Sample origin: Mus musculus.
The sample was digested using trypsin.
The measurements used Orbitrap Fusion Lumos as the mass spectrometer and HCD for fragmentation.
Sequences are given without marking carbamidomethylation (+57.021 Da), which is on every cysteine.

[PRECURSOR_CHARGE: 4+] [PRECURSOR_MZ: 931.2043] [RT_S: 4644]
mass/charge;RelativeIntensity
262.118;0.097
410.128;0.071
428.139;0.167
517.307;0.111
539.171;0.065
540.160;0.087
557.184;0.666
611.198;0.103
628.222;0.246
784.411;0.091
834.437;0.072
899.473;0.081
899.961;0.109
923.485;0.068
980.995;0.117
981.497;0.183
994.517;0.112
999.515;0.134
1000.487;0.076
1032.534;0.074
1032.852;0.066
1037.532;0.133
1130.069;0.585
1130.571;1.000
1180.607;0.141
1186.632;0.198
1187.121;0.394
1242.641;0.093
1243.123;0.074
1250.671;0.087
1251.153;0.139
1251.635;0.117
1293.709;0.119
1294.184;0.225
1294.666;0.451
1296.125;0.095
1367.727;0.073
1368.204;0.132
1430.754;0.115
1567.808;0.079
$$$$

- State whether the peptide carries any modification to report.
  Yes, namely cyclisation to pyroglutamate on the N-terminus.

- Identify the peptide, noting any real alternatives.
  [Gln->pyro-Glu]-QDSNEAVGGFFSQIGQLYMVHHLWAYKDLQTR
Assignment confidence: 0.99

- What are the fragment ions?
  517.307: y4, 923.485: y7, 994.517: y8, 1180.607: y9, 1293.709: y10, 1430.754: y11, 1567.808: y12, 784.411: y12²⁺, 899.473: y14²⁺, 980.995: y15²⁺, 1037.532: y16²⁺, 1130.069: y18²⁺, 1186.632: y19²⁺, 1250.671: y20²⁺, 1294.184: y21²⁺, 428.139: b4, 557.184: b5, 628.222: b6, 410.128: b4-H2O, 539.171: b5-H2O, 540.160: b5-NH3, 611.198: b6-NH3, 262.118: int(GGF), 981.497: y15²⁺ 13C, 1130.571: y18²⁺ 13C

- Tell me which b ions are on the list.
  b4, b5 and b6.

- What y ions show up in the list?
  y4, y7, y8, y9, y10, y11, y12, y14, y15, y16, y18, y19, y20 and y21.

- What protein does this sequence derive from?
  Glioblastoma amplified sequence (Nipsnap2, Q7TMG8), residues 209 to 240.